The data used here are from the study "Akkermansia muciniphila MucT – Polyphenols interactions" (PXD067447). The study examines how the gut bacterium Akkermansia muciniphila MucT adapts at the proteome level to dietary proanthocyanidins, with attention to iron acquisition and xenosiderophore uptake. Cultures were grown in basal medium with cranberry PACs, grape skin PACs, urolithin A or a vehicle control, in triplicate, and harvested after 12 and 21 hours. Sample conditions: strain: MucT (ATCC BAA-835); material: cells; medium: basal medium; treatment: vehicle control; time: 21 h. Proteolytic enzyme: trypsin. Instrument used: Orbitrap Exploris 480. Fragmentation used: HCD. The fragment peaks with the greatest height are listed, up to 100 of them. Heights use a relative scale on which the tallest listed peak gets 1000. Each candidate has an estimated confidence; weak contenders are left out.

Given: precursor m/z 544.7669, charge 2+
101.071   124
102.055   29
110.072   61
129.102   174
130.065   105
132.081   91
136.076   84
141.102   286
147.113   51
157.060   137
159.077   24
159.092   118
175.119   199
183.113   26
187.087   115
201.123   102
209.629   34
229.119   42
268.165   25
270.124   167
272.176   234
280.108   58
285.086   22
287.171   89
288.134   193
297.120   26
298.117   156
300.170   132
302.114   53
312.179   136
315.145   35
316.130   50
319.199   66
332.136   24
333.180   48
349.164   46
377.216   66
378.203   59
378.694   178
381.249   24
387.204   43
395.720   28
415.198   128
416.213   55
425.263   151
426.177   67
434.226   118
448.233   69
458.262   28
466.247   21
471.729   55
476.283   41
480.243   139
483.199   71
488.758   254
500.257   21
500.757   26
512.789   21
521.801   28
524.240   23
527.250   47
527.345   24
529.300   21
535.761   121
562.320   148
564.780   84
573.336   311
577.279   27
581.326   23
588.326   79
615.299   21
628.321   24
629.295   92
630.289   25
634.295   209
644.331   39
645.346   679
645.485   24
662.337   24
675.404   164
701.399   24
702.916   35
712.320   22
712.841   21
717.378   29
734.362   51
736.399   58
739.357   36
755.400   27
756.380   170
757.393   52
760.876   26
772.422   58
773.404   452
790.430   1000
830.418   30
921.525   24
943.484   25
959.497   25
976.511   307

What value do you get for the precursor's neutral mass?
It comes to 1087.519 Da, via (m/z − 1.00728) × 2.

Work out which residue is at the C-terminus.
It is arginine (R).

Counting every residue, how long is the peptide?
8 amino acid residues.

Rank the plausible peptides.
#1 EWQGYLHR - very strong

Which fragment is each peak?
Q immonium 101.071; a1 102.055; H immonium 110.072; Y immonium 136.076; W immonium 159.092; y1 175.119; a2 288.134; b2-H2O 298.117; y2 312.179; b2 316.130; y6-NH3^2 378.694; y6^2 387.204; y3 425.263; b3-H2O 426.177; y7-NH3^2 471.729; y7^2 480.243; b4-H2O 483.199; p-H2O^2 535.761; y4 588.326; y5-NH3 628.321; y5 645.346; y6-NH3 756.380; y6 773.404; y7 959.497
Probably mixed in: LWDIKTGEK [z=2] - y1 147.113; b2 300.170; b3 415.198; y4 434.226; y5 562.320; y6 675.404; y7 790.430; b8 943.484; y8 976.511